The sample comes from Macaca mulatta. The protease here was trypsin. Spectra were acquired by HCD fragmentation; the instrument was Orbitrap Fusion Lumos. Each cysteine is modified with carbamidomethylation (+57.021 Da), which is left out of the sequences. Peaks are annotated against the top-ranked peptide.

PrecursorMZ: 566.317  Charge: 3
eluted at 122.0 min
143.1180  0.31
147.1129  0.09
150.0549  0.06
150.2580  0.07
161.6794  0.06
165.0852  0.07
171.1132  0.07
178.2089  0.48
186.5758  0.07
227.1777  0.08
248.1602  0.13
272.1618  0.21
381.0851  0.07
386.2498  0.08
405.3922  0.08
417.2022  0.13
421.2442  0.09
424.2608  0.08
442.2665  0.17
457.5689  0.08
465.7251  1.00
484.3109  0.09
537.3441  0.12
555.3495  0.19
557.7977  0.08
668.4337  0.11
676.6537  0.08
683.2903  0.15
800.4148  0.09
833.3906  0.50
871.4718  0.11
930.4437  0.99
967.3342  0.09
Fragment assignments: y1 +K at 147.1129, y2 +T at 248.1602, y7 at 833.3906, y7++ at 417.2022, y8 +P at 930.4437, y8++ at 465.7251, b2 +GI at 171.1132, b5 +ISA at 442.2665, b6 +L at 555.3495, b7 +L at 668.4337, b5-H2O at 424.2608, b6-H2O at 537.3441, a2 at 143.1180, int. II at 227.1777, int. ISA at 272.1618, int. PPETEE at 683.2903
Candidate: GIISALLVPPETEETK, 99%
Formula: C76H129N17O26
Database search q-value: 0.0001
Observed mass: 1695.929 Da
Order taken from the database: G1-I2, I3-A5, P10-E14